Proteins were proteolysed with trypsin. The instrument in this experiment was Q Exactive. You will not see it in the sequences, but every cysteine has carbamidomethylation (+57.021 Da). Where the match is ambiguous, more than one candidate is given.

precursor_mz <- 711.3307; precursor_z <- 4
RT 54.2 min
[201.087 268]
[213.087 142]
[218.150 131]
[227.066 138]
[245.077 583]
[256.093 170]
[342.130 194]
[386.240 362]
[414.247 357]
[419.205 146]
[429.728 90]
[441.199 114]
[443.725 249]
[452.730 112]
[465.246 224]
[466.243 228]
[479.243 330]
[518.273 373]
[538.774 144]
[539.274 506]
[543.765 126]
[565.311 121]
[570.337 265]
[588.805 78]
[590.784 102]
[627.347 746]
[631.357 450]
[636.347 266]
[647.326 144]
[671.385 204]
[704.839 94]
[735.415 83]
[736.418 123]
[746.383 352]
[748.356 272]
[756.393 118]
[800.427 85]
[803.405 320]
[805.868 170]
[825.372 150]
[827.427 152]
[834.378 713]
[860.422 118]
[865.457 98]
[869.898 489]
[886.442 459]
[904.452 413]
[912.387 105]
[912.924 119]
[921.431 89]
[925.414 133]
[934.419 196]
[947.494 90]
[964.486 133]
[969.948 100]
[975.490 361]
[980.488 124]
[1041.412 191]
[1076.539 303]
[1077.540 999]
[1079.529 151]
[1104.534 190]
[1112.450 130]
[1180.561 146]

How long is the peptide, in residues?
28 residues in total.

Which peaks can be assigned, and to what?
- 218.150: y2 +AK
- 386.240: y4 +PA
- 627.347: y7 +PGS
- 756.393: y8 +E
- 827.427: y9 +A
- 964.486: y10 +H
- 1180.561: y12 +TD
- 590.784: y12^2+
- 647.326: y13^2+ +I
- 704.839: y14^2+ +D
- 748.356: y15^2+ +S
- 805.868: y16^2+ +D
- 834.378: y17^2+ +G
- 869.898: y18^2+ +A
- 934.419: y19^2+ +E
- 419.205: b3 +RFD
- 518.273: b4 +V
- 631.357: b5 +I
- 746.383: b6 +D
- 803.405: b7 +G
- 904.452: b8 +T
- 452.730: b8^2+
- 975.490: b9 +A
- 1104.534: b10 +E
- 825.372: y17-H2O^2+
- 925.414: y19-H2O^2+
- 886.442: b8-H2O
- 443.725: b8-H2O^2+
- 479.243: b9-H2O^2+
- 543.765: b10-H2O^2+
- 947.494: a9
- 201.087: internal AE

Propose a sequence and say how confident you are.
{"RFDVIDGTAEAGDSDITDHAEPGSPAAK": 0.99}
Further peaks fit a co-eluting peptide: EDVPDEVAVAYGR, 2+, precursor 710.34. Ions: b2 245.077, b4 441.199, y4 466.243, y5 565.311, y6 636.347, y7 735.415, y10 1076.539